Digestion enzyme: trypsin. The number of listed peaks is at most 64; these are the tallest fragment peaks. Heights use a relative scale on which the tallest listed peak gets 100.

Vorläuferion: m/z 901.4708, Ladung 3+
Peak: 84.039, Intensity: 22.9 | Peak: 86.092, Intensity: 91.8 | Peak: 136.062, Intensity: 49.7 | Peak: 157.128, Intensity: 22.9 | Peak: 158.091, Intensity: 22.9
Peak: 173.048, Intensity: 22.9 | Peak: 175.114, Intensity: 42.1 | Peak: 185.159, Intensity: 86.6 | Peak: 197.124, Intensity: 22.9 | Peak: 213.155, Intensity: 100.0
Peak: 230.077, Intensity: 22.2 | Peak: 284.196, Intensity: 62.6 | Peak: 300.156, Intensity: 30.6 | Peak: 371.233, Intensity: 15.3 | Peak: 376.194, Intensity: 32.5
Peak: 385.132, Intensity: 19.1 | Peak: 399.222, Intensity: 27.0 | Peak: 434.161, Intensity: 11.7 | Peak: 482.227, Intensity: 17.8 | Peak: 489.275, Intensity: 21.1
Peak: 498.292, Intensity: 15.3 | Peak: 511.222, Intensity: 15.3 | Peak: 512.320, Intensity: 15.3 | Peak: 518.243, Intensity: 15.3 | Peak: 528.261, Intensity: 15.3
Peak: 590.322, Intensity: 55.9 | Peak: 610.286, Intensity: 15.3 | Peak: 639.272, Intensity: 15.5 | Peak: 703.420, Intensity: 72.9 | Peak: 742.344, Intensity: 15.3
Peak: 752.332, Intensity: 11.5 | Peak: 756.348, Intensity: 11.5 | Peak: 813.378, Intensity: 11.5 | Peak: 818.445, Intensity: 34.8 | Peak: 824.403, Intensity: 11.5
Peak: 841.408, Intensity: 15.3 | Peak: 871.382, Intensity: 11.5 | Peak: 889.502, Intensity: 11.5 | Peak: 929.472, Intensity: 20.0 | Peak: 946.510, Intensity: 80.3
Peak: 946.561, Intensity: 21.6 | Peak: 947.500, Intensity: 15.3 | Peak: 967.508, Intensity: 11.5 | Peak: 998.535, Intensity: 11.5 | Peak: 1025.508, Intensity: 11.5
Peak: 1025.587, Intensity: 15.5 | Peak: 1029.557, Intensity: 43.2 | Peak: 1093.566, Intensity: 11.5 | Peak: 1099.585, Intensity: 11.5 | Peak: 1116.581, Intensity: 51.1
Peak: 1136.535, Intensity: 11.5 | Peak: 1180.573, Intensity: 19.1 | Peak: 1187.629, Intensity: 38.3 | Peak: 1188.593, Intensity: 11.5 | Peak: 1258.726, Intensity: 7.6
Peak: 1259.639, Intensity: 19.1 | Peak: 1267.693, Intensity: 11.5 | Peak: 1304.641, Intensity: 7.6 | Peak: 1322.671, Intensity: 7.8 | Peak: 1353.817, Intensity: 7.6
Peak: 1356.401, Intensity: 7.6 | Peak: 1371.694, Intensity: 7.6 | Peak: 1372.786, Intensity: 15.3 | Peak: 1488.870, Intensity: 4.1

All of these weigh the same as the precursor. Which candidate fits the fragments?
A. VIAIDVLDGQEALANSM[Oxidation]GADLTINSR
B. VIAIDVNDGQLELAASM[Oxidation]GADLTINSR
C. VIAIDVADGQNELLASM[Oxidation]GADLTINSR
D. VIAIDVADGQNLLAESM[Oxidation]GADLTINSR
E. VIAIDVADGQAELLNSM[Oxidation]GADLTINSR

Answer: B
Matched fragment ions of the b and y series: 13 for A, 16 for B, 13 for C, 13 for D and 13 for E.

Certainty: very high
Assigned peaks: 158.091 (y1-NH3), 175.114 (y1), 185.159 (a2), 213.155 (b2), 230.077 (internal ND), 284.196 (b3), 300.156 (internal AID), 376.194 (y3), 399.222 (internal AIDV), 489.275 (y4), 512.320 (b5), 590.322 (y5), 703.420 (y6), 818.445 (y7), 889.502 (y8), 929.472 (y9-NH3), 946.510 (y9), 947.500 (y9 iso1), 1025.508 (b10), 1093.566 (y10), 1116.581 (y11-CH4SO), 1180.573 (y11), 1187.629 (y12-CH4SO), 1267.693 (b12), 1304.641 (y13-H2O), 1322.671 (y13)